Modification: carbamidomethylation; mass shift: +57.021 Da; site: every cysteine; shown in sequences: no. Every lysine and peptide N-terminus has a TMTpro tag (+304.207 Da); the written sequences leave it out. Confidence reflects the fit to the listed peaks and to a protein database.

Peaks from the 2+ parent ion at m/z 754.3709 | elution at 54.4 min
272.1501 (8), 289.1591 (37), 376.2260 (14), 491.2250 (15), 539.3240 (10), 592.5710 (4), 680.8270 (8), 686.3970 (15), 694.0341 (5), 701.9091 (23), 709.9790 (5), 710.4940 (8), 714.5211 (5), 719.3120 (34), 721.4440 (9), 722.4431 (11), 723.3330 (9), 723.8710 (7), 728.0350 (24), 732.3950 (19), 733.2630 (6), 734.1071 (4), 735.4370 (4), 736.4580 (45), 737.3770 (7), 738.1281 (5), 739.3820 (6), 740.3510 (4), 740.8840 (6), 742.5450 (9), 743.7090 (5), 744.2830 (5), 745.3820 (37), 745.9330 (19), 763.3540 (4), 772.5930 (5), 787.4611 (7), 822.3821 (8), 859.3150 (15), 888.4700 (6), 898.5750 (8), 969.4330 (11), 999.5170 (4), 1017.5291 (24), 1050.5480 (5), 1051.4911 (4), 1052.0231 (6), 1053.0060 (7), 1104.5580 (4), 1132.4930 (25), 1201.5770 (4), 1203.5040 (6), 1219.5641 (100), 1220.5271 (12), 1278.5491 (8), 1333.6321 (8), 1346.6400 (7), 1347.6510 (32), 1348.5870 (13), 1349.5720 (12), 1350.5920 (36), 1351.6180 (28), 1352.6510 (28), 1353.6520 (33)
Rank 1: AYFTTESDNR [0.99]
Intensity explained: 35%
Cleavages seen: 9 of 9
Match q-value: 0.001
Neutral mass: 1506.727 Da
Specificity: one end was not made by the enzyme
Order not fixed by the main ion series: none
Peak annotations:
272.1501 8 ?
289.1591 37 y2
376.2260 14 ?
491.2250 15 y4
539.3240 10 b2
592.5710 4 ?
680.8270 8 ?
686.3970 15 b3
694.0341 5 ?
701.9091 23 ?
709.9790 5 ?
710.4940 8 ?
714.5211 5 ?
719.3120 34 ?
721.4440 9 ?
722.4431 11 ?
723.3330 9 ?
723.8710 7 ?
728.0350 24 ?
732.3950 19 ?
733.2630 6 ?
734.1071 4 ?
735.4370 4 ?
736.4580 45 ?
737.3770 7 ?
738.1281 5 ?
739.3820 6 ?
740.3510 4 ?
740.8840 6 ?
742.5450 9 ?
743.7090 5 ?
744.2830 5 ?
745.3820 37 p-H2O²⁺
745.9330 19 ?
763.3540 4 ?
772.5930 5 ?
787.4611 7 b4
822.3821 8 y7
859.3150 15 ?
888.4700 6 b5
898.5750 8 ?
969.4330 11 y8
999.5170 4 b6-H2O
1017.5291 24 b6
1050.5480 5 ?
1051.4911 4 ?
1052.0231 6 ?
1053.0060 7 ?
1104.5580 4 b7
1132.4930 25 y9
1201.5770 4 b8-H2O
1203.5040 6 ?
1219.5641 100 b8
1220.5271 12 ?
1278.5491 8 ?
1333.6321 8 b9
1346.6400 7 ?
1347.6510 32 ?
1348.5870 13 ?
1349.5720 12 ?
1350.5920 36 ?
1351.6180 28 ?
1352.6510 28 ?
1353.6520 33 ?

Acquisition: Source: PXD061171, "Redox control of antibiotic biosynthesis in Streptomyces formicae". The sample comes from Streptomyces formicae. The sample: material: whole-cell biomass; medium: SFM agar; time: 5 days growth. Protein cleavage by trypsin. Which instrument and fragmentation? Orbitrap Eclipse and CID.